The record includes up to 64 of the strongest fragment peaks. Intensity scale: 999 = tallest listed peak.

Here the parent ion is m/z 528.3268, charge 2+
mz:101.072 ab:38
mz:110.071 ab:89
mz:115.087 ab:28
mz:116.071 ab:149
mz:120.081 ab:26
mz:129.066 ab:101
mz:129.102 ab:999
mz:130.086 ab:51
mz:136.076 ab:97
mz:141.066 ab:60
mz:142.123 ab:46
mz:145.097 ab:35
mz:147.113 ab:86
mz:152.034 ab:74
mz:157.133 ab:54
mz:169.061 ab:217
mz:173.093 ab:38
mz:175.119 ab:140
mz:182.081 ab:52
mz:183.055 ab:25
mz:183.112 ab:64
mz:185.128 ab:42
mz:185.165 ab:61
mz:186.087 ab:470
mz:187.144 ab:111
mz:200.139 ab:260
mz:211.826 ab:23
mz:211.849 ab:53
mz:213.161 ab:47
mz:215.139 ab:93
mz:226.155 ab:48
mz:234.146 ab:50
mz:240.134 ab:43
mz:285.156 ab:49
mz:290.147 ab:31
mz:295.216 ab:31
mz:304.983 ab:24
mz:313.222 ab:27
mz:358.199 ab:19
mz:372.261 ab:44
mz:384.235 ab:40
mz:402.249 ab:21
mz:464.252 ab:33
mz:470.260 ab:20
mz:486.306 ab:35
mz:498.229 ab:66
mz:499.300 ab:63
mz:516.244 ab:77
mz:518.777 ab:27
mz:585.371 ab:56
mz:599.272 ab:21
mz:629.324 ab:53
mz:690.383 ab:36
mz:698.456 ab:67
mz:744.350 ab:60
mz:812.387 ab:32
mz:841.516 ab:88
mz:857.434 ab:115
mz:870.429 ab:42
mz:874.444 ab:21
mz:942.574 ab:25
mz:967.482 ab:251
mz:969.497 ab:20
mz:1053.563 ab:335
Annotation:
147.113 → y(1)
372.261 → y(3)
486.306 → y(4)
585.371 → y(5)
698.456 → y(6)
841.516 → y(7)
942.574 → y(8)
215.139 → b(2)
358.199 → b(3)
129.102 → y(1)-H2O
130.086 → y(1)-NH3
187.144 → a(2)
Sequence: LTE[Methyl]LVNPKK [40%]

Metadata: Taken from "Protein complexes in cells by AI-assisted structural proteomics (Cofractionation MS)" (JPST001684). Organism of origin: Bacillus subtilis subsp. subtilis str. 168. The sample: strain: 168. Digested with trypsin. Instrument used: Q Exactive.